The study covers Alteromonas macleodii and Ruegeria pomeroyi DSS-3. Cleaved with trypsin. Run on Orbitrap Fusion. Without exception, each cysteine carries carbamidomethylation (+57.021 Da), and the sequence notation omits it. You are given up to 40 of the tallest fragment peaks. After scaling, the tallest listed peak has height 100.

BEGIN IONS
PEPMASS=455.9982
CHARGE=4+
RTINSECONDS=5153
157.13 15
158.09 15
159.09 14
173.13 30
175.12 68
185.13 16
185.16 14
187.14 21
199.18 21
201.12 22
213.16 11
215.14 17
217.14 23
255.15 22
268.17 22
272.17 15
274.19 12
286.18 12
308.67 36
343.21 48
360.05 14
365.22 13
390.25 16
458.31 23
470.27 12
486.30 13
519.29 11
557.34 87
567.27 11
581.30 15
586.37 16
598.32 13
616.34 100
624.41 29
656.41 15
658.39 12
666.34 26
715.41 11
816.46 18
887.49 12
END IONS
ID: LSGYAETVLATVPESKR, probability 99%
Elemental formula: C80H133N21O27
Monoisotopic mass: 1819.9680 Da
Protein's organism: Ruegeria pomeroyi
Observed mass: 1819.964 Da
Order not fixed by the main ion series: L1-S2, G3-L9, S15-K16
Fragment annotation: y5 at 616.34, y1 at 175.12, y5^2 at 308.67, a2 at 173.13, b2 at 201.12, LAT-H2O internal at 268.17, y7 at 816.46, y3 at 390.25, y1-NH3 at 158.09, y8 at 887.49, LAT internal at 286.18, y4 at 519.29, y6 at 715.41
Likely also present: ILENAGLVTIAPR (3+), giving y2 at 272.17, y3 at 343.21, y5 at 557.34, b6 at 598.32, y6 at 656.41